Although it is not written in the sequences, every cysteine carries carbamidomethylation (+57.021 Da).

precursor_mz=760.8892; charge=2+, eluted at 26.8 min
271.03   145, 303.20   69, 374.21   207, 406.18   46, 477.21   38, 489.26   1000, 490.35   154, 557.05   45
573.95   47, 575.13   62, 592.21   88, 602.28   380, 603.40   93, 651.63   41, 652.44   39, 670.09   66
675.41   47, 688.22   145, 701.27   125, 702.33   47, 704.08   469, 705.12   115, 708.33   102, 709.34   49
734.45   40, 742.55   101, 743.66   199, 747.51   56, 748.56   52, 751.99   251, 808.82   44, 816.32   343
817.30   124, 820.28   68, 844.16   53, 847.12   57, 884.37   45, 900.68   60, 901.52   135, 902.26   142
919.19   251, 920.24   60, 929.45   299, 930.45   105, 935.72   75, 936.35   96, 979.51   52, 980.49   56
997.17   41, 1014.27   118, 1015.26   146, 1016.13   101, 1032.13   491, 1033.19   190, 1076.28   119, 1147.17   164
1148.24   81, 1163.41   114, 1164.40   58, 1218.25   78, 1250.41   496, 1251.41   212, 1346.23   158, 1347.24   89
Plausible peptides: {"NGVSSFLDVLDAQR": "99%"}
Mods: none | Formula: C65H105N19O23 | Monoisotopic mass: 1519.7631 Da | Mass error: +0.5 ppm | Explained intensity: 74% | Bonds covered: 12 of 13 | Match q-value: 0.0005
Marked peaks:
- 271.03: b_3
- 303.20: y_2
- 374.21: y_3
- 489.26: y_4
- 490.35: y_4 isotope
- 575.13: b_6-NH3
- 592.21: b_6
- 602.28: y_5
- 603.40: y_5 isotope
- 675.41: y_12++
- 688.22: b_7-NH3
- 701.27: y_6
- 702.33: y_6 isotope
- 704.08: y_13++
- 751.99: prec-H2O++
- 816.32: y_7
- 817.30: y_7 isotope
- 820.28: b_8
- 902.26: b_9-NH3
- 919.19: b_9
- 920.24: b_9 isotope
- 929.45: y_8
- 930.45: y_8 isotope
- 1014.27: b_10-H2O
- 1015.26: b_10-NH3
- 1016.13: b_10-NH3 isotope
- 1032.13: b_10
- 1033.19: b_10 isotope
- 1076.28: y_9
- 1163.41: y_10
- 1164.40: y_10 isotope
- 1250.41: y_11
- 1251.41: y_11 isotope

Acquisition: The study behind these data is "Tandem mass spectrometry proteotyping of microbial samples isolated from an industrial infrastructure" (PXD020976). Digestion of the proteins employed trypsin. MS instrument: LTQ Orbitrap. The fragment scans are low resolution (about ±0.5 m/z).